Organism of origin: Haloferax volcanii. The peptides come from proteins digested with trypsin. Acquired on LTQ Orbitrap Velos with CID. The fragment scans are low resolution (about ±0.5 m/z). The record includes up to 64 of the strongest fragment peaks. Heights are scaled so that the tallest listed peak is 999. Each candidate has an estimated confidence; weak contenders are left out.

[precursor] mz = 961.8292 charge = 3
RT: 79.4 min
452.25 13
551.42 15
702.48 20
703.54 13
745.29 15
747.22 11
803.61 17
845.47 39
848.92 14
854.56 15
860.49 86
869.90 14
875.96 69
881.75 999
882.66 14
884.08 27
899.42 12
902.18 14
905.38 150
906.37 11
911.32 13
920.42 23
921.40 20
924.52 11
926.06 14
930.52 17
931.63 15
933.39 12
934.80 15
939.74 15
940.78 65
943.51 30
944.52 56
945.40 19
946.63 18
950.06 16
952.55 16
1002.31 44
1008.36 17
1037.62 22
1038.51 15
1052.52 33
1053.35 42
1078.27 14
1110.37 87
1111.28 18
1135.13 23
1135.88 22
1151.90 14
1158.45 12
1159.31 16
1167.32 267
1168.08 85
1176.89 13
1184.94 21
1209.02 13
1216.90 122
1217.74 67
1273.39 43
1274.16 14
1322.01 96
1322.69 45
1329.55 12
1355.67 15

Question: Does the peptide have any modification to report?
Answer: Yes. To report: oxidation on M21.

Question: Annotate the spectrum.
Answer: 1037.62 [y9+], 845.47 [y15++], 1002.31 [y18++], 1052.52 [y19++], 1110.37 [y20++], 1167.32 [y21++], 1216.90 [y22++], 1273.39 [y23++], 1322.01 [y24++], 881.75 [y24+++], 905.38 [y25+++], 943.51 [y17-H2O++], 1038.51 [y9+ iso1]

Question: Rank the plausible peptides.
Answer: LGAPLVNDTVTISLSDHLTSM[+15.9949]PTIESR 0.98

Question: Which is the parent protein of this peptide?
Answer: Precorrin-3B C(17)-methyltransferase (cobJ, A0A8T5BZC9), residues 214 to 240.